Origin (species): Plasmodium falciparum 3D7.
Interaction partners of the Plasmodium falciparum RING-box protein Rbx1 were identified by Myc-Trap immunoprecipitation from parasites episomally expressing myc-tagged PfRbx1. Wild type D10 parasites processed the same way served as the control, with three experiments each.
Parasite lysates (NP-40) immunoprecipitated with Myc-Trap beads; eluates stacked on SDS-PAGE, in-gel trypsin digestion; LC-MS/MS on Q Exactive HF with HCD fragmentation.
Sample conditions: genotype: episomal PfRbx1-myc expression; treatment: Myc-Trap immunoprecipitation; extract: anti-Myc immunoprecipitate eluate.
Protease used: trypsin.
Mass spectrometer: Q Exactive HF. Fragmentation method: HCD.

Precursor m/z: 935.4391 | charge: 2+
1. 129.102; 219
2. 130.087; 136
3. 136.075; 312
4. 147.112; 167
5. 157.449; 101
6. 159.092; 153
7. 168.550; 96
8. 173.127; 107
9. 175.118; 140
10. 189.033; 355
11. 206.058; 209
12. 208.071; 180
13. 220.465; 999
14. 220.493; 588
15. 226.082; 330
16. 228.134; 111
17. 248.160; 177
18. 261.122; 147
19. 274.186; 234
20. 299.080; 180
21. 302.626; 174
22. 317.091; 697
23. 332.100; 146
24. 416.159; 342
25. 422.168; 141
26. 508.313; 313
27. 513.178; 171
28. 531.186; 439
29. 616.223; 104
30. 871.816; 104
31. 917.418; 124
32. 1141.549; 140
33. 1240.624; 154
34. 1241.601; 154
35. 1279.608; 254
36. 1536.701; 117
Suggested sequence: [+27.9949]-C[+57.0215]QVDVVC[+57.0215]ESTGVFLTK (highly likely)
Calculated mass: 1868.8648 Da; Bonds covered: 9 of 15; Protein's organism: Plasmodium falciparum; Precursor neutral mass: 1868.864 Da; Order not fixed by the main ion series: C7-V12, F13-L14
Matched peaks:
b2 317.091
b4 531.186
b1 189.033
b3 416.159
y4 508.313
y1-H2O 129.102
b2-H2O 299.080
y2 248.160
b4-H2O 513.178
y1 147.112
y11 1240.624
y10 1141.549
y1-NH3 130.087